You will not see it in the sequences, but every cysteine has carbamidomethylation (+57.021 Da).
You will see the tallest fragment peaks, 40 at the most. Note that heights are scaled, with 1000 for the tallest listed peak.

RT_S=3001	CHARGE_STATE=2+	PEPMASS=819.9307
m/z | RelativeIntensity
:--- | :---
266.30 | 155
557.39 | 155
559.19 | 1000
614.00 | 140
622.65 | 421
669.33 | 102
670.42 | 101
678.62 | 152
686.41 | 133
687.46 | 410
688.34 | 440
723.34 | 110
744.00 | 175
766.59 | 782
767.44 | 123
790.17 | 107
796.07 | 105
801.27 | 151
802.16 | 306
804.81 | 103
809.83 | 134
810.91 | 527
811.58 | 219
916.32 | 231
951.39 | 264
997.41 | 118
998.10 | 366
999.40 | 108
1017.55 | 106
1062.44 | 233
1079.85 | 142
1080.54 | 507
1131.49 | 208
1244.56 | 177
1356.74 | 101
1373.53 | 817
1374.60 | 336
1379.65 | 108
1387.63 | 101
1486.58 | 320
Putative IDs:
1. R[Label:13C(6)]PSPDEPMTNLELK[Label:13C(6)] 99%
Molecular formula: C57[13C]12H115N19O24S; Monoisotopic mass: 1637.8486 Da; Share of listed intensity explained: 65%; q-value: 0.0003; From protein: Cysteine and histidine-rich domain-containing protein 1 (Chordc1, Q9D1P4); Position in protein: 108-121; Organism: Mus musculus; Residues whose order the peaks leave open: R1-P2, S3-D5, P7-M8
Peaks accounted for: {"266.30": "y2", "723.34": "y6", "951.39": "y8", "1080.54": "y9", "1379.65": "y12", "559.19": "b5", "688.34": "b6", "916.32": "b8", "1017.55": "b9", "1131.49": "b10", "1244.56": "b11", "1373.53": "b12", "687.46": "b12++", "1486.58": "b13", "744.00": "b13++", "1062.44": "y9-H2O", "999.40": "b9-H2O", "622.65": "b11++ or y5", "810.91": "parent-H2O++", "1374.60": "b12 13C"}

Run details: The sample is from Mus musculus. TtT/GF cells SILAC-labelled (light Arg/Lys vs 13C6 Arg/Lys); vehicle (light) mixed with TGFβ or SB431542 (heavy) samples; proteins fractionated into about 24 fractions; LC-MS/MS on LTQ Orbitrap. The sample: strain: TtT/GF; material: cultured cells; silac mix: vehicle (light) and TGFβ (heavy); fraction: fraction 5. Cleaved with trypsin. What were the spectra measured on? LTQ Orbitrap. Low-resolution MS/MS; allow 0.5 m/z on fragment masses.